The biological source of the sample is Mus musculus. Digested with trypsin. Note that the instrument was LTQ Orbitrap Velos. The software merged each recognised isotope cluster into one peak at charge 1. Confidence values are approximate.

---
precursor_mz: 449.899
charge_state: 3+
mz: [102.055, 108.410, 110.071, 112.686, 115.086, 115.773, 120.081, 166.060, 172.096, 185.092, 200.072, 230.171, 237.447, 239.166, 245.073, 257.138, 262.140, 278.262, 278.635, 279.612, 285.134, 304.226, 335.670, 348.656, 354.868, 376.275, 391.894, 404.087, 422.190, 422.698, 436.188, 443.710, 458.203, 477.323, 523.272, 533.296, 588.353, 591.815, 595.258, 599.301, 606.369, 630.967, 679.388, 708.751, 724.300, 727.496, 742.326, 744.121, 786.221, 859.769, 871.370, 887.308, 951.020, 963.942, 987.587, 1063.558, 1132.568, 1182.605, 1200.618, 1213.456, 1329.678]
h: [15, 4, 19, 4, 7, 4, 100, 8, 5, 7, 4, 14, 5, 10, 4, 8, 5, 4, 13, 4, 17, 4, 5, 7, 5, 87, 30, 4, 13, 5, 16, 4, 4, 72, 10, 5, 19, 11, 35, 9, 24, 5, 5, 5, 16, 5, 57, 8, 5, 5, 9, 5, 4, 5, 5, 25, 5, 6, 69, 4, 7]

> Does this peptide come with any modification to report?
Yes. What should be reported: a TMT 6/10/11-plex tag on K9.

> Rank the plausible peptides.
* FHRDADETK[+229.1629] (95%)

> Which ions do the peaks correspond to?
102.06 (E immonium), 110.07 (H immonium), 120.08 (F immonium), 230.17 (tag ion), 239.17 (y2++), 257.14 (a2), 278.64 (b4++), 285.13 (b2), 376.28 (y1), 436.19 (b7++), 477.32 (y2), 523.27 (y7-H2O++), 588.35 (y3-H2O), 606.37 (y3), 742.33 (b6), 871.37 (b7), 1063.56 (y7), 1182.61 (y8-H2O), 1200.62 (y8)

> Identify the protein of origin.
Spectrin alpha chain, non-erythrocytic 1 (Sptan1, P16546), residues 1238 to 1246.

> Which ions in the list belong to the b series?
b2, b4, b6 and b7.